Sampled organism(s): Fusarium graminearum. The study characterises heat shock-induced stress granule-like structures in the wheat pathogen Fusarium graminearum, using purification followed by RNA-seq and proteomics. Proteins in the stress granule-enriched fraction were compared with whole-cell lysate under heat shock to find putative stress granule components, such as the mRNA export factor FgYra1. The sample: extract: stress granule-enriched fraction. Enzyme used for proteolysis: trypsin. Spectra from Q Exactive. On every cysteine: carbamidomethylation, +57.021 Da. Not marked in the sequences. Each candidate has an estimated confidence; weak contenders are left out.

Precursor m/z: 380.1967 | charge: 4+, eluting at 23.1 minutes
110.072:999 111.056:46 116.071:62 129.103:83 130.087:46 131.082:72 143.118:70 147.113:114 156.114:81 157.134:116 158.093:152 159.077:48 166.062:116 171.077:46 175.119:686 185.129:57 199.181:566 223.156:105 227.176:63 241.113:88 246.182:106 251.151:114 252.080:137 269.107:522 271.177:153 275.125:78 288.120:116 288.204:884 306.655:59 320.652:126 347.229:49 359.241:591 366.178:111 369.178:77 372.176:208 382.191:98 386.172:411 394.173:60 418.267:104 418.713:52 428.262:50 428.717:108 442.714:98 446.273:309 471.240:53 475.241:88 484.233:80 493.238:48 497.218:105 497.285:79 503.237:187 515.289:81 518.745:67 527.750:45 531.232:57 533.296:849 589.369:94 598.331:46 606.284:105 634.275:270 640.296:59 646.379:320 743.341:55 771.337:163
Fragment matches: y1 175.119 | y2 288.204 | y3 359.241 | y4 446.273 | b2 269.107 | b3 382.191 | b4 497.218 | b5 634.275 | b6 771.337 | b6 2+ 386.172 | b7 2+ 442.714 | b8 2+ 493.238 | y1-NH3 158.093 | y2-NH3 271.177 | y4-H2O 428.262 | b8-H2O 2+ 484.233 | b9-H2O 2+ 527.750 | a2 241.113 | a5 606.284 | a6 743.341 | int(SA-CO) 131.082 | int(AL-CO) 157.134 | int(SA) 159.077 | int(AL) 185.129 | int(HI-CO) 223.156 | int(HI) 251.151 | int(HH) 275.125 | int(HID) 366.178 | int(HIDH) 503.237 | Imm-H 110.072
Hits:
- MHIDHHITSSALR - near certain
Mods: none; Precursor error: +0.5 ppm; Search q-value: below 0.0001; Order taken from the database: M1-H2
Probably co-isolated: LIDATVK/2 at m/z 380.23, with y1 147.113 | b2 227.176 | y2 246.182 | y3 347.229 | y4 418.267 | y5 533.296 | y6 646.379